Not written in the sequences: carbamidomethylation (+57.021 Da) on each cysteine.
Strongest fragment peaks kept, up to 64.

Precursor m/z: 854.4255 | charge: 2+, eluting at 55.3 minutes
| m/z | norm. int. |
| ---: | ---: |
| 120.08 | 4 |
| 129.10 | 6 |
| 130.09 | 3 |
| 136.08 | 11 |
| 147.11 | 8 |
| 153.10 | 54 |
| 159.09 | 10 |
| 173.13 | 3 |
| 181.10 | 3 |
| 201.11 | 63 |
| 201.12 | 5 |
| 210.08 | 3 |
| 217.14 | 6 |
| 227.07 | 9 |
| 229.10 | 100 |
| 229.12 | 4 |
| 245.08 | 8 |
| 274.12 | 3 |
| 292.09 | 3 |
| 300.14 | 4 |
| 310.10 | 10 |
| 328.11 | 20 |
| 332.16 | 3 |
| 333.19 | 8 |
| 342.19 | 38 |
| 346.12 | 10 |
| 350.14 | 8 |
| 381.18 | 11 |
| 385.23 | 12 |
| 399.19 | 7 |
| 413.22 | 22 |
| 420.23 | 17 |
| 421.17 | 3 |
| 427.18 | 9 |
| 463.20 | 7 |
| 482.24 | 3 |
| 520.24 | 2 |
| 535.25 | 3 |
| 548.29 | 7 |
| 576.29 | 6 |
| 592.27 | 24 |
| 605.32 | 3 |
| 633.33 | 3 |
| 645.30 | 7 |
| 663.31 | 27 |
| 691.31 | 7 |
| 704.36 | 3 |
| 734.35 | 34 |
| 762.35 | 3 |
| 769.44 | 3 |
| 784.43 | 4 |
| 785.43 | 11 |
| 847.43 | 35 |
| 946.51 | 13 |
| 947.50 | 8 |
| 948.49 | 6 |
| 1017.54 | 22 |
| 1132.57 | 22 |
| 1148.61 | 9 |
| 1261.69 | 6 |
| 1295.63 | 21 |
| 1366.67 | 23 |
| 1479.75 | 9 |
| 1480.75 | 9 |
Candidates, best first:
- PMIAYDAVLAAGDSWK - 99%
Modifications: none
Molecular formula: C78H118N18O23S
Theoretical neutral mass: 1706.8338 Da
Backbone bonds with an ion: 14 of 15
Protein match: ADP-ribosylhydrolase ARH1 (ADPRH, P54922)
Position in protein: 275-290
Measured neutral mass: 1706.836 Da
Residues the ladder does not order: P1-M2
Annotation: 229.10 b2 | 201.11 a2 | 342.19 b3 | 847.43 y8 | 734.35 y7 | 663.31 y6 | 592.27 y5 | 1366.67 y13 | 413.22 b4 | 1017.54 y10 | 1132.57 y11 | 1295.63 y12 | 420.23 y3 | 946.51 y9 | 385.23 a4 | 136.08 imm. Y | 159.09 imm. W | 1480.75 y14 isotope | 1479.75 y14 | 147.11 y1 | 333.19 y2 | 350.14 int AYD | 645.30 y6-H2O | 691.31 b6 | 548.29 a5 | 576.29 b5 | 129.10 y1-H2O | 130.09 y1-NH3 | 762.35 b7 | 535.25 y4 | 421.17 int AYDA | 274.12 int SW

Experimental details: The specimen is from Homo sapiens. Fragmentation method: HCD.